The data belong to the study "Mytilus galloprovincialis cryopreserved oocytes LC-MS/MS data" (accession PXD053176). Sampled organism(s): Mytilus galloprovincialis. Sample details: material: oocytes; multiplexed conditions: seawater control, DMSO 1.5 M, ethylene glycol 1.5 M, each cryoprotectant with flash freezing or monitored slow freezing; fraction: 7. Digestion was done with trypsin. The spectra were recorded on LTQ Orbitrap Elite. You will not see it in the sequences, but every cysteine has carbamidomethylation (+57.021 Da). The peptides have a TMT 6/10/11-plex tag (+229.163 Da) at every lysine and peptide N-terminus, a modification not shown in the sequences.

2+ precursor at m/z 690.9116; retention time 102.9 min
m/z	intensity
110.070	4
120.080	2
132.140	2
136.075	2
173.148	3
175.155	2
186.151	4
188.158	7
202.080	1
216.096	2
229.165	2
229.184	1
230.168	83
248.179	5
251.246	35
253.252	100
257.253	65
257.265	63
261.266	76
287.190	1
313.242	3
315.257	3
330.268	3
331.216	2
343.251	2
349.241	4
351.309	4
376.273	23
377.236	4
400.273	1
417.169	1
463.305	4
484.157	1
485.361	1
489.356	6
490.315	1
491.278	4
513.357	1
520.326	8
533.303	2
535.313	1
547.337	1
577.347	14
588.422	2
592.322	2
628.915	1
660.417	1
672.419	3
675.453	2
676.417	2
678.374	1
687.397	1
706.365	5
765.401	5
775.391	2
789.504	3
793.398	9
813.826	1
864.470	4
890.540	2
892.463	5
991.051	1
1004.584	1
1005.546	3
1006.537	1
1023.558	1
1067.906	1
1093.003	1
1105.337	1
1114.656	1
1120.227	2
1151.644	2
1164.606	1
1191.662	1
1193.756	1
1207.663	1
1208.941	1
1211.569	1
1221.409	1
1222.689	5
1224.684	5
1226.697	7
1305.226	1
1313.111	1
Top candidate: FNTNSVIK (prob. 90%)
Mods: only the fixed ones
Chemical formula: C57[13C]8H107N13[15N]2O17
Calculated monoisotopic mass: 1379.8178 Da
Matched intensity: 27%
Cleavages seen: 7 of 7
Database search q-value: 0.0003
Source protein: 116 kDa U5 small nuclear ribonucleoprotein component (MGAL_10B004297, A0A8B6CI49)
Organism: Mytilus galloprovincialis
Neutral mass: 1379.809 Da
Interpreted peaks: y1 = 376.273, y2 = 489.356, y3 = 588.422, y4 = 675.453, y5 = 789.504, y6 = 890.540, y7 = 1004.584, b1 = 377.236, b2 = 491.278, b3 = 592.322, b4 = 706.365, b5 = 793.398, b6 = 892.463, b7 = 1005.546, b5-H2O = 775.391, a1 = 349.241, a4 = 678.374, a5 = 765.401, a6 = 864.470, imm. F = 120.080, cleaved tag = 230.168